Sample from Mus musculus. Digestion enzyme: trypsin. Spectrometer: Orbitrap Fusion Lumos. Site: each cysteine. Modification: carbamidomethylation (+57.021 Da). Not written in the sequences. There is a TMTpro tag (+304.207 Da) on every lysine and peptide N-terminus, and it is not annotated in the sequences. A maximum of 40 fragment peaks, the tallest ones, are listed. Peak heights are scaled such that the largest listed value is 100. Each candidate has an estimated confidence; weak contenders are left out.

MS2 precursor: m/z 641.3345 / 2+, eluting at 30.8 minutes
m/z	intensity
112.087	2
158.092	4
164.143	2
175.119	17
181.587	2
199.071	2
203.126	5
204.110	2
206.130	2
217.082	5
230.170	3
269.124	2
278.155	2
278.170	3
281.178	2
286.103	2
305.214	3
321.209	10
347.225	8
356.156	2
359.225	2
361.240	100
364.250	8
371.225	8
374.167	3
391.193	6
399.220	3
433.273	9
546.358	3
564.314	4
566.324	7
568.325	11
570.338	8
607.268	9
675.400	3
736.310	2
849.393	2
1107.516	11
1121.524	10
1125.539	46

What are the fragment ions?
112.09 immonium R-17, 158.09 y1-17, 175.12 y1, 305.21 whole tag, 374.17 y3-17, 391.19 y3, 433.27 b1, 546.36 b2, 607.27 y5, 675.40 b3, 736.31 y6, 849.39 y7

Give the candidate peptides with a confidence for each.
QIESESER
Chance of being right: 0.99

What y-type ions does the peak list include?
y1, y3, y5, y6 and y7.

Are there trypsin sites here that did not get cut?
No, none.

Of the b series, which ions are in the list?
b1, b2 and b3.